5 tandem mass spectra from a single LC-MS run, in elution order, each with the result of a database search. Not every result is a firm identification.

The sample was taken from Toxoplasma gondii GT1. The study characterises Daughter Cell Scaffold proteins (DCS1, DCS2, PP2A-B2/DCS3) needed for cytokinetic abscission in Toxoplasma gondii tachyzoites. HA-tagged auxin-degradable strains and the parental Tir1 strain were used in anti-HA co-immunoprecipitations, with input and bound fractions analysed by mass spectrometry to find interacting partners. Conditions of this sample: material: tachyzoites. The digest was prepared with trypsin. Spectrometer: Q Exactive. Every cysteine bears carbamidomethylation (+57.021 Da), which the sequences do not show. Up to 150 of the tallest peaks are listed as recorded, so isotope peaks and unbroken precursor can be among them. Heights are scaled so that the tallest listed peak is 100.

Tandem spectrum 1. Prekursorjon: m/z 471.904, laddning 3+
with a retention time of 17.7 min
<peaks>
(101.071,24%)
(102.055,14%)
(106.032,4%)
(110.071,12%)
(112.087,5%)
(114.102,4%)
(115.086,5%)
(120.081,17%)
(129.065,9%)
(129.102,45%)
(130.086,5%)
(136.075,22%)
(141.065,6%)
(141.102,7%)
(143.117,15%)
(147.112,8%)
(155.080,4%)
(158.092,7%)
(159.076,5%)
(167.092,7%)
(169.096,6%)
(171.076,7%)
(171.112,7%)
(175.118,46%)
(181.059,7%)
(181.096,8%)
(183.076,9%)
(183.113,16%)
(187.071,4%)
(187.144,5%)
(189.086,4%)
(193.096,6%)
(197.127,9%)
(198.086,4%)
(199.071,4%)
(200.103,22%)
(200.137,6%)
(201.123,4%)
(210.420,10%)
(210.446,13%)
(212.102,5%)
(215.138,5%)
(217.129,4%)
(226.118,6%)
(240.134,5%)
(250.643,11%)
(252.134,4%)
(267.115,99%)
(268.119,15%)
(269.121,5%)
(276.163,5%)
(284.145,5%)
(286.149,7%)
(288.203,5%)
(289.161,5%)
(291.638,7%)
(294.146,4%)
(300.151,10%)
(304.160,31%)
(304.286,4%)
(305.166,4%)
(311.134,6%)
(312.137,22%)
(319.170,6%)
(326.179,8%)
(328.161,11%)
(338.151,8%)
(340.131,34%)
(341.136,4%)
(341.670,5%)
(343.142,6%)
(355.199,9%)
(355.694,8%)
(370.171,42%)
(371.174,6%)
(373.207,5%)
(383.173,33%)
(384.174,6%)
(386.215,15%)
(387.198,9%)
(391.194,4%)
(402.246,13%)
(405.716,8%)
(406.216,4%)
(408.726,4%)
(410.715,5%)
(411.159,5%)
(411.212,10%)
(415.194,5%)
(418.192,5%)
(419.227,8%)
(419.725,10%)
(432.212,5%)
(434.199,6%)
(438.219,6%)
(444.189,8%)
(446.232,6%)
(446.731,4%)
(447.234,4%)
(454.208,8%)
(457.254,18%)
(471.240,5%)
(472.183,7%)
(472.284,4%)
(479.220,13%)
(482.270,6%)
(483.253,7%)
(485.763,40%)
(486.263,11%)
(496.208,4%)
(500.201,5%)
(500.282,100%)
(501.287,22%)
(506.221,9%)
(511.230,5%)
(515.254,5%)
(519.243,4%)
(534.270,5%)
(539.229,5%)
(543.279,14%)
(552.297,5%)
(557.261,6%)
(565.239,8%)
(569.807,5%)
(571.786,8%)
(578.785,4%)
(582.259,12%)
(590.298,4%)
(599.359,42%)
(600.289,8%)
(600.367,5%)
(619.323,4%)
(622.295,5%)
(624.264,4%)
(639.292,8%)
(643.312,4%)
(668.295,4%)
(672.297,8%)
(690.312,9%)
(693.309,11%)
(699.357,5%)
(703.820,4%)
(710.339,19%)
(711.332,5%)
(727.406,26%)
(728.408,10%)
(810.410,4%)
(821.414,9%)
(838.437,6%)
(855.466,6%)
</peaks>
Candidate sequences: unidentified
Neutral mass: 1412.690 Da

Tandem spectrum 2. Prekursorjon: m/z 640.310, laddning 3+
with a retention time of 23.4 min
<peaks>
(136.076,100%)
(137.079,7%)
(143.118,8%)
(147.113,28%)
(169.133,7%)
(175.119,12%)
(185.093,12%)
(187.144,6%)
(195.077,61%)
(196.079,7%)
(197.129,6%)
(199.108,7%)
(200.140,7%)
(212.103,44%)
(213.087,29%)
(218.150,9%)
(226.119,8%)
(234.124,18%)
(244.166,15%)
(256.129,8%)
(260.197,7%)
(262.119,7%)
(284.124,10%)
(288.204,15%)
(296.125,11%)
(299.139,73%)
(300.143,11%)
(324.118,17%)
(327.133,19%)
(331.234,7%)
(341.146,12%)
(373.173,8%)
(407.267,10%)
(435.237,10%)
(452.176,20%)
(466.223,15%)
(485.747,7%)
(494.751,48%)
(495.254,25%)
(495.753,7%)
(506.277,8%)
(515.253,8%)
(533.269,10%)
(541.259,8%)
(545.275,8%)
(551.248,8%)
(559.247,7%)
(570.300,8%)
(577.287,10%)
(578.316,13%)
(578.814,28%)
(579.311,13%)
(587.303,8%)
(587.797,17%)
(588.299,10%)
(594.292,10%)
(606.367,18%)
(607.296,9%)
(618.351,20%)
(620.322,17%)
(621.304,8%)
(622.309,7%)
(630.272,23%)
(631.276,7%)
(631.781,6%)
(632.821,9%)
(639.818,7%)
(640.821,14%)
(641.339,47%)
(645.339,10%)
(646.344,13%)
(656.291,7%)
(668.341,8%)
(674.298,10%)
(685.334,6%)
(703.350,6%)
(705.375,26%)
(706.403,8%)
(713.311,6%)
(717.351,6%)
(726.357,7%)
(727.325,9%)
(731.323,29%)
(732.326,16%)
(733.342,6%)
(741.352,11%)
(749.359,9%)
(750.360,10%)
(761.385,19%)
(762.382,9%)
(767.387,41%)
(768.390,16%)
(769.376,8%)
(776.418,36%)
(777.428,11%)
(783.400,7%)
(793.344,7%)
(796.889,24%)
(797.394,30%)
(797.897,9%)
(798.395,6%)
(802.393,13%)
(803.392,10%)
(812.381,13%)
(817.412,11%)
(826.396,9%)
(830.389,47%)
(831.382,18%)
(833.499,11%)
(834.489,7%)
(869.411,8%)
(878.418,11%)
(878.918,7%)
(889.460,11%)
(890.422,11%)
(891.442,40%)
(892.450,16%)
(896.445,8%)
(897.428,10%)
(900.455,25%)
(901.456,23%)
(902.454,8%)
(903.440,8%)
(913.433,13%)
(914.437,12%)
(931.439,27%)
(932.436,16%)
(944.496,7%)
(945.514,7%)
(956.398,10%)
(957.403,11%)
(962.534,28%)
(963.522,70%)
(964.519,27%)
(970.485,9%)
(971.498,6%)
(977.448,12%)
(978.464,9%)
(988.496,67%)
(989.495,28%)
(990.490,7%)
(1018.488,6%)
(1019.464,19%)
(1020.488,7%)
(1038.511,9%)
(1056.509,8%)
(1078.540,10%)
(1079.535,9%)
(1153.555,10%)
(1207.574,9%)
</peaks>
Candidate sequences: {"YYAADKEDPVFNACKK": "99%"}
Matched intensity: 27% | Species: Toxoplasma gondii | Neutral mass: 1917.908 Da | Stretches of unproven order: A4-D5, P9-V10, C14-K15
Peak assignments:
136.076 imm(Y)
137.079 imm(Y) M+1
147.113 y_1
299.139 a_2
300.143 a_2 M+1
327.133 b_2
373.173 int(DKE)
435.237 y_3
506.277 y_4
620.322 y_5
668.341 y_11 2+
717.351 y_12-NH3 2+
750.360 y_6-NH3
761.385 y_13 2+
767.387 y_6
768.390 y_6 M+1
796.889 y_14 2+
797.394 y_14 2+ M+1
797.897 y_14 2+ M+2
798.395 y_14 2+ M+3
869.411 y_15-H2O 2+
878.418 y_15 2+
878.918 y_15 2+ M+1
956.398 b_8
957.403 b_8 M+1
963.522 y_8
964.519 y_8 M+1
1078.540 y_9
1079.535 y_9 M+1
1207.574 y_10
Probable second peptide in the scan: KAEETDGVTPDASGTELAK, 3+, precursor 640.31. Ions: b_2 200.140, y_2 218.150, y_3 331.234, y_6 618.351, b_6 674.298, y_7 705.375, b_7 731.323, y_8 776.418, b_8 830.389, y_9 891.442, b_9 931.439, y_10 988.496

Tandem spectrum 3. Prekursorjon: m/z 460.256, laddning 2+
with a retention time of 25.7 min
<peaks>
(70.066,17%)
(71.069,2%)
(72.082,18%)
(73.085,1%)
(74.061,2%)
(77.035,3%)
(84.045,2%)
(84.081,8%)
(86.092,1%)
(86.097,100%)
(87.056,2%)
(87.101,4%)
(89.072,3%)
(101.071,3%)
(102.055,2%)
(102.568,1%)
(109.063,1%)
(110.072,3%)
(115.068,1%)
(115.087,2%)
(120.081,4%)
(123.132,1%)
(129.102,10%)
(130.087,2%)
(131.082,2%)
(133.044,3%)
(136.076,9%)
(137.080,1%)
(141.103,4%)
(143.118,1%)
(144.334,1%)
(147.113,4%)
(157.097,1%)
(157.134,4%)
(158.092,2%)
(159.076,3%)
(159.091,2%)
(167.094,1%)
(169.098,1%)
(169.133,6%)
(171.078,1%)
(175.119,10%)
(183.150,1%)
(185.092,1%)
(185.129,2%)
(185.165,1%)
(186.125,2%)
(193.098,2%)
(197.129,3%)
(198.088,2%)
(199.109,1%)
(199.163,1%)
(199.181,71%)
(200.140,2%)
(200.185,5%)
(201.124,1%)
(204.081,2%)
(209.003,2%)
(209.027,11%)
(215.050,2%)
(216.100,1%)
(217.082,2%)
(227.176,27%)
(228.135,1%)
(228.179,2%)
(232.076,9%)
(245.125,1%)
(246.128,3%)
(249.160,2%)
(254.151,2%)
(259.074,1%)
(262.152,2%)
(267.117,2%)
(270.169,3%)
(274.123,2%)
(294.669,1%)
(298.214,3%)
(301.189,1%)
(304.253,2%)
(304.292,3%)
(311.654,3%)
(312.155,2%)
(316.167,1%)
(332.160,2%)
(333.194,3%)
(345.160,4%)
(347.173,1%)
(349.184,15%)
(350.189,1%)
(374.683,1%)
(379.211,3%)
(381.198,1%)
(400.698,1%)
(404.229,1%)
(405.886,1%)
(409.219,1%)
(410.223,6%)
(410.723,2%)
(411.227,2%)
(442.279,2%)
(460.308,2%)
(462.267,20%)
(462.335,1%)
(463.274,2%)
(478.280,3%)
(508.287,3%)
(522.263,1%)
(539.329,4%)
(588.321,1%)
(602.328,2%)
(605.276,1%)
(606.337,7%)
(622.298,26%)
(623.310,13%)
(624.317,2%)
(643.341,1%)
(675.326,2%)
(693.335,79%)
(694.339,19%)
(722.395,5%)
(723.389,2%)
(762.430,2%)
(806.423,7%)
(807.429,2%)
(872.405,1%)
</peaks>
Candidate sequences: no reliable match
Neutral mass: 918.497 Da

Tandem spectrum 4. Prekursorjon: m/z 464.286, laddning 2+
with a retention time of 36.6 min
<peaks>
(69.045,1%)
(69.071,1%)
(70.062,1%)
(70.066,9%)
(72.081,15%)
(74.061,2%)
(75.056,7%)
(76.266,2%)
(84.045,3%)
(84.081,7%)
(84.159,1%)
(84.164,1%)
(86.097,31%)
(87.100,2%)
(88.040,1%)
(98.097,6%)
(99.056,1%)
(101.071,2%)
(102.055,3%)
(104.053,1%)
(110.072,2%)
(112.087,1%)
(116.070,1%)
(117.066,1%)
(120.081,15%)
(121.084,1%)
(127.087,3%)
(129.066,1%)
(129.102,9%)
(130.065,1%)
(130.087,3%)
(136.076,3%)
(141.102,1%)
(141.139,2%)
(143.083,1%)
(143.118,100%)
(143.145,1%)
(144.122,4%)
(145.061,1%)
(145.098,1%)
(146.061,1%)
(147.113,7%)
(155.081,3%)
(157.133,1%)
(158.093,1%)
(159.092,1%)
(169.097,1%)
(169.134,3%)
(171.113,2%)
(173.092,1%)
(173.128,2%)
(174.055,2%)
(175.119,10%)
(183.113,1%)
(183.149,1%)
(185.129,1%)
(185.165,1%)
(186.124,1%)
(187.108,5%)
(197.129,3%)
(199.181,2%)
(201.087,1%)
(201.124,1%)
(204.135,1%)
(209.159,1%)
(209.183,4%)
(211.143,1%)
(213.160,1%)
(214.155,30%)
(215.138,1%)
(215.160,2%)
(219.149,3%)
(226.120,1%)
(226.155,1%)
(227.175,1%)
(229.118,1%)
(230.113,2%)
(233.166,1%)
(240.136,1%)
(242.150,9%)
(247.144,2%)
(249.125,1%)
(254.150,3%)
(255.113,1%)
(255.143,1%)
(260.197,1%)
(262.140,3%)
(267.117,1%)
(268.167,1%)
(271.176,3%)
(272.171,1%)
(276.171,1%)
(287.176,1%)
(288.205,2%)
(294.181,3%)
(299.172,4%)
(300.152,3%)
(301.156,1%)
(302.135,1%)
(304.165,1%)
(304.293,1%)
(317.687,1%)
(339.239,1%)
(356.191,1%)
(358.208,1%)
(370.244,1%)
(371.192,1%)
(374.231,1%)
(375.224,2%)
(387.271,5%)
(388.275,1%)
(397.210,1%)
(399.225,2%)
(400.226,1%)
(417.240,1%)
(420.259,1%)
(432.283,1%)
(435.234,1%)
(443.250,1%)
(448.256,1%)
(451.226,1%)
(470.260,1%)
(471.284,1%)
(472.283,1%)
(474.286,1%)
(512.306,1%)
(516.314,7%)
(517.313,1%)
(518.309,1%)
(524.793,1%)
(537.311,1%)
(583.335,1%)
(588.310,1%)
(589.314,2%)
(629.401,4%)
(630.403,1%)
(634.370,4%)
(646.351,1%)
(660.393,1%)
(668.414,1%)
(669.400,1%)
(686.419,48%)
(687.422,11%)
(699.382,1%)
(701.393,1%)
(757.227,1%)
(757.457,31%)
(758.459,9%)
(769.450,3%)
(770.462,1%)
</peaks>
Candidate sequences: none found
Neutral mass: 926.557 Da

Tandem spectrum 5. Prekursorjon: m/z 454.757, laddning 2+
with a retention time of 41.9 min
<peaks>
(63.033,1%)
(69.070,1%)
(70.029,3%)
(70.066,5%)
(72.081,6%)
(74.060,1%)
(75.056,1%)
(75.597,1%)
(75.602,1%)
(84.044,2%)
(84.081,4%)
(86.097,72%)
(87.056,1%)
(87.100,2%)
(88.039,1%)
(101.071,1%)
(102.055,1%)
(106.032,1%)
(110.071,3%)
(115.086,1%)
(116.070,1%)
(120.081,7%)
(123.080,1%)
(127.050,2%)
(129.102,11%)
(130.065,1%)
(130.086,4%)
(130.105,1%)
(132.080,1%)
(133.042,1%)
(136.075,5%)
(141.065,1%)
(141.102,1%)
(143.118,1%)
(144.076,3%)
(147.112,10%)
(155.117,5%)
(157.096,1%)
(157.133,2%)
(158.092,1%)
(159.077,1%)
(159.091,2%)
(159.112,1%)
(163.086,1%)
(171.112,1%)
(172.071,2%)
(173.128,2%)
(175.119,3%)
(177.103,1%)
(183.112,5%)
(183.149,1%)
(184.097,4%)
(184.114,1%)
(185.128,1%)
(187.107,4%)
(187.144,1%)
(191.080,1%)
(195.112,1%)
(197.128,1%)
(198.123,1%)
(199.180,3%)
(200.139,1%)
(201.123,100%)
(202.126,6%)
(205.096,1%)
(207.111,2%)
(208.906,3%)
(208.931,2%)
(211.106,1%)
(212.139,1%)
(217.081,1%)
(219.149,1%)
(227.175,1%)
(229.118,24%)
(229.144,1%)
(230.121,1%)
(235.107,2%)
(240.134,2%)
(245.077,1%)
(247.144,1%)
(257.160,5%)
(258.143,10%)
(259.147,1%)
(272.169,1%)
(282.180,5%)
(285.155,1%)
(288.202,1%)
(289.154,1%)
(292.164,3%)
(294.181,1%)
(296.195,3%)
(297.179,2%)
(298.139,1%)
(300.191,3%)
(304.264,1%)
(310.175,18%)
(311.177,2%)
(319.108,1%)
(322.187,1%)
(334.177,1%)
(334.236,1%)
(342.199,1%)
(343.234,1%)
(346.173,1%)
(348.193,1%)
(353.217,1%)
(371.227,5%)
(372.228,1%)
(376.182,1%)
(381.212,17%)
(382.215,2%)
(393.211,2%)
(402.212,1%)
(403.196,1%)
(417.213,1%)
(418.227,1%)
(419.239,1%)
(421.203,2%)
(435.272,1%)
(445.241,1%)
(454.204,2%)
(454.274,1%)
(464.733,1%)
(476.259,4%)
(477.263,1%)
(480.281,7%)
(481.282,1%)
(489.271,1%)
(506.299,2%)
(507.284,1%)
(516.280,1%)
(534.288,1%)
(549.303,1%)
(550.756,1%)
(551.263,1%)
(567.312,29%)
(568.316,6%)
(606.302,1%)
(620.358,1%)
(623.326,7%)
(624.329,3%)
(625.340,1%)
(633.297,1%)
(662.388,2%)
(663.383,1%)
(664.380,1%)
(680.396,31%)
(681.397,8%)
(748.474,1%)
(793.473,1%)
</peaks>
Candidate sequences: unknown
Neutral mass: 907.499 Da